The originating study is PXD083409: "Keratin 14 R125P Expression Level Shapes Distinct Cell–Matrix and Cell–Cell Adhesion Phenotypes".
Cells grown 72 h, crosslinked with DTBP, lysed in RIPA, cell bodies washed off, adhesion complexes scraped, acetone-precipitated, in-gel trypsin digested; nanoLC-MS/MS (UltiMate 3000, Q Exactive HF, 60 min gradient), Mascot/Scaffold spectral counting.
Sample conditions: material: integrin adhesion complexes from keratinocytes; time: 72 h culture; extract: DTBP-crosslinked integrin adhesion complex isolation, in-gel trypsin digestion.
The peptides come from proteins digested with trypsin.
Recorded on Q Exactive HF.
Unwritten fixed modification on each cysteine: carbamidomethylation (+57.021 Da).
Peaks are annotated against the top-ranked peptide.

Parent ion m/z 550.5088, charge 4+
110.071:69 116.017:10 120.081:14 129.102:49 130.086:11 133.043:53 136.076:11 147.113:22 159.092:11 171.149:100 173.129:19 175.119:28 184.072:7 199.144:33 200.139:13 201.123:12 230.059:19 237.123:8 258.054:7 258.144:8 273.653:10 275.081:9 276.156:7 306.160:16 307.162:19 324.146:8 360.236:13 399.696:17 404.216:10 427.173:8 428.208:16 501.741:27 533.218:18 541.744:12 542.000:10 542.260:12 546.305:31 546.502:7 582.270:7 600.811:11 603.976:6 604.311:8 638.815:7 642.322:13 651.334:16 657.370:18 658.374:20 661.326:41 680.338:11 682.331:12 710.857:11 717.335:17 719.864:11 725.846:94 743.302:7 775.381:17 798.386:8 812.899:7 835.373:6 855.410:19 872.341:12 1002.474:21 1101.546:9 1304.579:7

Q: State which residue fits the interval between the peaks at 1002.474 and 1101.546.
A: The peaks are 99.072 apart, matching valine (V) with residue mass 99.068.

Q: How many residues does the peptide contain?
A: Its length is 19 residues.

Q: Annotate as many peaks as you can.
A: 175.119 is y1 +R, 360.236 is y3 +KG, 546.305 is y5 +GE, 273.653 is y5^2, 661.326 is y6 +D, 798.386 is y7 +H, 399.696 is y7^2, 855.410 is y8 +G, 428.208 is y8^2, 1002.474 is y9 +F, 501.741 is y9^2, 1101.546 is y10 +V, 600.811 is y11^2 +V, 651.334 is y12^2 +T, 719.864 is y13^2 +H, 812.899 is y14^2 +W, 603.976 is y16^3 +GK, 642.322 is y17^3 +D, 680.338 is y18^3 +N, 275.081 is b2 +CN, 710.857 is y13-H2O^2, 258.054 is b2-NH3, 133.043 is a1, 171.149 is internal VV-CO, 173.129 is internal TV-CO, 199.144 is internal VV, 201.123 is internal TV, 258.144 is internal EK, 324.146 is internal WH, 110.071 is H immonium, 120.081 is F immonium, 159.092 is W immonium, 604.311 is y16^3 iso1

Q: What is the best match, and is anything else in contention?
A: {"CNDGKWHTVVFGHDGEKGR": "very strong"}

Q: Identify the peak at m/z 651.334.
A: The signal at m/z 651.334 is annotated y12^2: the last 12 residues (TVVFGHDGEKGR), charge 2+.